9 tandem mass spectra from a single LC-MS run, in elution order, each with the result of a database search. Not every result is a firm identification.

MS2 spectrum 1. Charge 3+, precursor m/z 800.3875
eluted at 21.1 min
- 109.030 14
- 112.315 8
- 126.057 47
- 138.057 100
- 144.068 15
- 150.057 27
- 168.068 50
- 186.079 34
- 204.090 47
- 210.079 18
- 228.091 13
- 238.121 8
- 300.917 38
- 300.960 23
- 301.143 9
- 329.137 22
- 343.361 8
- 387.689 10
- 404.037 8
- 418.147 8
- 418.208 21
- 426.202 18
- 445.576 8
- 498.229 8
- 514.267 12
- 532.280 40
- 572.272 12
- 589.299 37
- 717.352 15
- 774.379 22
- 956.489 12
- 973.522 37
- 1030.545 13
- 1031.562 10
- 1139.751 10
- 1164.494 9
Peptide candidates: unassigned

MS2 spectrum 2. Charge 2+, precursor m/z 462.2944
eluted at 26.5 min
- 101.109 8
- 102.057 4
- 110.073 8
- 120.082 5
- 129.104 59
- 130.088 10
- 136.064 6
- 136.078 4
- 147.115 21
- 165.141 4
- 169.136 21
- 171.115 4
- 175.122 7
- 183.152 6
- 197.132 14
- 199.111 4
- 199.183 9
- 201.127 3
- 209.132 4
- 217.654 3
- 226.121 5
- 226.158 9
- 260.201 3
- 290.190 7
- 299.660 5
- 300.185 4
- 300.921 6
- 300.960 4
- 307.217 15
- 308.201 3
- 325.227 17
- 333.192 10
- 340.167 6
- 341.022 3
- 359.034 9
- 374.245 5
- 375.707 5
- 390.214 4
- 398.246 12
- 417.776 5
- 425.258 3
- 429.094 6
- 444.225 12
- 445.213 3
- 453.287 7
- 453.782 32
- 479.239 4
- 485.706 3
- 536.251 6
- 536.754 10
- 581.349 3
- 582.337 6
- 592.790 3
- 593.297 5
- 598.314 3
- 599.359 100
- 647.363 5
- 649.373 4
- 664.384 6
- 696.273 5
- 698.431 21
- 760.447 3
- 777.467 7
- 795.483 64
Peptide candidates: none found

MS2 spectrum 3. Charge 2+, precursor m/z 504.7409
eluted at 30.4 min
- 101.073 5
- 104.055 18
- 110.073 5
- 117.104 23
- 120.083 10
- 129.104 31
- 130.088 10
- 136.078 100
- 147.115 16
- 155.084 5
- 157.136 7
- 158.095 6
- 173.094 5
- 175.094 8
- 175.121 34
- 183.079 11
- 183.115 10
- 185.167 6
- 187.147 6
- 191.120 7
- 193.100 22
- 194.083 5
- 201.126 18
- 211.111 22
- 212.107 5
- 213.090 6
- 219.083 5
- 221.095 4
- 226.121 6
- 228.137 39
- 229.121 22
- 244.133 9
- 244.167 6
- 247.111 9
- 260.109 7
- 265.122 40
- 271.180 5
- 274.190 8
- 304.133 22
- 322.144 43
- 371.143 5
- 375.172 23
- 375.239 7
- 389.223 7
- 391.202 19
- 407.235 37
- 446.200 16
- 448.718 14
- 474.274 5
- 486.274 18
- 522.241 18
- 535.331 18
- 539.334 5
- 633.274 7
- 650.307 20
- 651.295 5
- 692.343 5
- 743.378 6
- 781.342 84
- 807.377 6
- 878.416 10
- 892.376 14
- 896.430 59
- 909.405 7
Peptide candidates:
1. VQMQMSER (0.85)
2. anything else (0.15)
Mass error: +14.3 ppm
Explained intensity: 30%
Cleavages seen: 6 of 7
Protein match: bis(5'-nucleosyl)-tetraphosphatase (symmetrical) (yqeK, A0AAW9K8J5)
Fragment assignments: y1 (175.12) | y3 (391.20) | y4 (522.24) | y5 (650.31) | y6 (781.34) | y7 (909.41) | b2 (228.14) | y1-NH3 (158.10) | y5-NH3 (633.27) | y7-NH3 (892.38) | y7-H2O^2+ (446.20) | b2-NH3 (211.11) | imm. Q (101.07) | imm. M (104.06)

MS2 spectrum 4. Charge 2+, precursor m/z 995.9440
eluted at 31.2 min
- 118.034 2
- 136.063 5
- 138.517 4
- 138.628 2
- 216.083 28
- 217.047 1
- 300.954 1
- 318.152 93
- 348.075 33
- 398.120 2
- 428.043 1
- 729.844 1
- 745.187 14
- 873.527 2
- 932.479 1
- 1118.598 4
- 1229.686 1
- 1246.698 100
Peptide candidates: unknown

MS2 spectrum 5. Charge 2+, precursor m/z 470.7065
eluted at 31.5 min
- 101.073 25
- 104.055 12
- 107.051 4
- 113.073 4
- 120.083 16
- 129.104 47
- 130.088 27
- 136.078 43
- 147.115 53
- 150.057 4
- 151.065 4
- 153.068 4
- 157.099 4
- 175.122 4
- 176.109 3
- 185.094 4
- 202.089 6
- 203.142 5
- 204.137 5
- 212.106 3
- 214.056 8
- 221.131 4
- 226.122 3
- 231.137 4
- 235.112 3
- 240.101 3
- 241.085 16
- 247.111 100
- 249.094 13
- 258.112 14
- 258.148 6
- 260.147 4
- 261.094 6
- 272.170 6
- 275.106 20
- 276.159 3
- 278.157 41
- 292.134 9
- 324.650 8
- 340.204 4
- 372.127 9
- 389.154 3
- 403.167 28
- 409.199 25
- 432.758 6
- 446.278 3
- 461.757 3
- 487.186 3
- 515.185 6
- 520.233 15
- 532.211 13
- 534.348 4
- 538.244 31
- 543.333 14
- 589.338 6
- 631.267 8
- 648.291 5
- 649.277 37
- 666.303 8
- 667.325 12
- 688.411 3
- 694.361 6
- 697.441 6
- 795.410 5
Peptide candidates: no peptide assigned

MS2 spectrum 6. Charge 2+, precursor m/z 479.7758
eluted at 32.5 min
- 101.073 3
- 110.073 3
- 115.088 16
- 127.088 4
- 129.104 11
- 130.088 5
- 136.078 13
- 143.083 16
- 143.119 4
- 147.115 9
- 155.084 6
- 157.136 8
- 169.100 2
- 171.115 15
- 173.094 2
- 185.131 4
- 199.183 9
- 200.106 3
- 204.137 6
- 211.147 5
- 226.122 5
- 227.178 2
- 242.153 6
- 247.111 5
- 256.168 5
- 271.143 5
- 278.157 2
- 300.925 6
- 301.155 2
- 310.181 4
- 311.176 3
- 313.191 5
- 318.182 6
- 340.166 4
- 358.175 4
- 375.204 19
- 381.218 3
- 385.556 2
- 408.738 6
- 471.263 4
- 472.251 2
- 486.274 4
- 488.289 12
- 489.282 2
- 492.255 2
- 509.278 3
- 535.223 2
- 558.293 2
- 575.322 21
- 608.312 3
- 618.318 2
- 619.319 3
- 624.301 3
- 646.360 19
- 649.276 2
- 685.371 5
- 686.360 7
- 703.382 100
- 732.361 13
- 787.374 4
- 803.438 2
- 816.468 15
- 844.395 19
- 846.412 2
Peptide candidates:
1. AAQLEGNKK (0.40)
2. anything else (0.60)
Fragment assignments: y1 (147.12) | y5 (575.32) | y7 (816.47) | y7^2+ (408.74) | b2 (143.08) | b3 (271.14) | y1-H2O (129.10) | y1-NH3 (130.09) | y5-NH3 (558.29) | a2 (115.09) | precursor-NH3^2+ (471.26) | AQL internal (313.19) | imm. Q (101.07)
Likely also present: IGYDQAYK/2 at m/z 479.24, with b2 (171.12) | y2 (310.18) | y3 (381.22) | y4 (509.28) | y6 (787.37) | y7 (844.40)

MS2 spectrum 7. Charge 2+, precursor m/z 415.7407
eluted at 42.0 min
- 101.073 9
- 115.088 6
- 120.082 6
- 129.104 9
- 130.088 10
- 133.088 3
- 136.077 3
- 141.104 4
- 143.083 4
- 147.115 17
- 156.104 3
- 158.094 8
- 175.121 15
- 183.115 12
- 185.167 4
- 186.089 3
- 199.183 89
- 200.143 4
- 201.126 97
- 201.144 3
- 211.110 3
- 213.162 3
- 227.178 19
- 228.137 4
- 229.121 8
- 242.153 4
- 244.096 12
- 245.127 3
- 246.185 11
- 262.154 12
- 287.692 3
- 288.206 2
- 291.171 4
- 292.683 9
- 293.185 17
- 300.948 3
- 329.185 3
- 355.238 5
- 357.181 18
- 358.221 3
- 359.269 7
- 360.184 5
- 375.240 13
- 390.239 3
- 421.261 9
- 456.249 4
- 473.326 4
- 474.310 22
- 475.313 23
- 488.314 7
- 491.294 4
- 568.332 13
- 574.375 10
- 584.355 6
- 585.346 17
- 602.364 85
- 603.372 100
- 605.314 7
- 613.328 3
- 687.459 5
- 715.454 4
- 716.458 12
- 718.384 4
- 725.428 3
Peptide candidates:
1. DLNELVK (0.95)
Mass error: +14.8 ppm
Explained intensity: 31%
Cleavages seen: 6 of 6
Protein match: DNA translocase FtsK (RAK27_14605, A0AAW9JSU8)
Fragment assignments: y1 (147.12) | y2 (246.19) | y3 (359.27) | y4 (488.31) | y5 (602.36) | y6^2+ (358.22) | b2 (229.12) | y1-H2O (129.10) | y1-NH3 (130.09) | b2-H2O (211.11) | a2 (201.13)

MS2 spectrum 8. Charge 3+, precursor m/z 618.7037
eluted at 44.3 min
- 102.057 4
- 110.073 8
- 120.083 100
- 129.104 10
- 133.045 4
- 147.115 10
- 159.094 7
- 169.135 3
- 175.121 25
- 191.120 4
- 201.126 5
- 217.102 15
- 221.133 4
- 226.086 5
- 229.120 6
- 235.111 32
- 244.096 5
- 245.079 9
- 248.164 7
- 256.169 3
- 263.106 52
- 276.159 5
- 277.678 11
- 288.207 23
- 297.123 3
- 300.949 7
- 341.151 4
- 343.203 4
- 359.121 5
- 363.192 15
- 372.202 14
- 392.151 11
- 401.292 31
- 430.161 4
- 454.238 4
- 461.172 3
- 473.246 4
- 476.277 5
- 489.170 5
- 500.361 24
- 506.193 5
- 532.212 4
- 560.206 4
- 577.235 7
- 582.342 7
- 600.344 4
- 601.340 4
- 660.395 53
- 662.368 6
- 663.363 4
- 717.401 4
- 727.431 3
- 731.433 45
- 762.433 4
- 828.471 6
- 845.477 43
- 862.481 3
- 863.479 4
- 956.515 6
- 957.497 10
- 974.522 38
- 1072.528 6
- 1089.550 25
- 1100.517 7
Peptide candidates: unidentified

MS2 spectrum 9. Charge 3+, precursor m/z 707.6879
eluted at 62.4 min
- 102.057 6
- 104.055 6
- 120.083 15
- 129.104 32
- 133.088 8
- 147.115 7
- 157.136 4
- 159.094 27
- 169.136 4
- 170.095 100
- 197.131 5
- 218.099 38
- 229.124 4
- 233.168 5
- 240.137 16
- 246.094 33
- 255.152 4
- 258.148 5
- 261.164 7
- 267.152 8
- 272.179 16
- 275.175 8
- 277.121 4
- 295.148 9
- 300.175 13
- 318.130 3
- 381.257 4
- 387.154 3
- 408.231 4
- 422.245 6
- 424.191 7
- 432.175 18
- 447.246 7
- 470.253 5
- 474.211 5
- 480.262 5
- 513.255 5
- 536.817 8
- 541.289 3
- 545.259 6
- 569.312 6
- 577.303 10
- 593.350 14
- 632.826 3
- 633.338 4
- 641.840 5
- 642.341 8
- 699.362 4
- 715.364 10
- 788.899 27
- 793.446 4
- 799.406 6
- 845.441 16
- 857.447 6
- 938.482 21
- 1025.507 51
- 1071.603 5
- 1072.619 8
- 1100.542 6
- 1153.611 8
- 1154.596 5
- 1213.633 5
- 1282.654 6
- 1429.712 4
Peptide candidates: unassigned

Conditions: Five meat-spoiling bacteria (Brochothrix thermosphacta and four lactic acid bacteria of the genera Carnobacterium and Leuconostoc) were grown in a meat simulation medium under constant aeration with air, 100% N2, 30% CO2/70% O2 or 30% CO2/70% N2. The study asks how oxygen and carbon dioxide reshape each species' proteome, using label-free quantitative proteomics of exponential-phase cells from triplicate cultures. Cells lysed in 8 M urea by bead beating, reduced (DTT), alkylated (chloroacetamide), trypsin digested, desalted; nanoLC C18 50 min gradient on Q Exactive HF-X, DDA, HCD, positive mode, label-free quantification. Conditions of this sample: material: bacterial cells; medium: meat simulation medium; time: exponential growth phase. Enzyme: trypsin. Instrument: Q Exactive HF-X (fragmentation by HCD).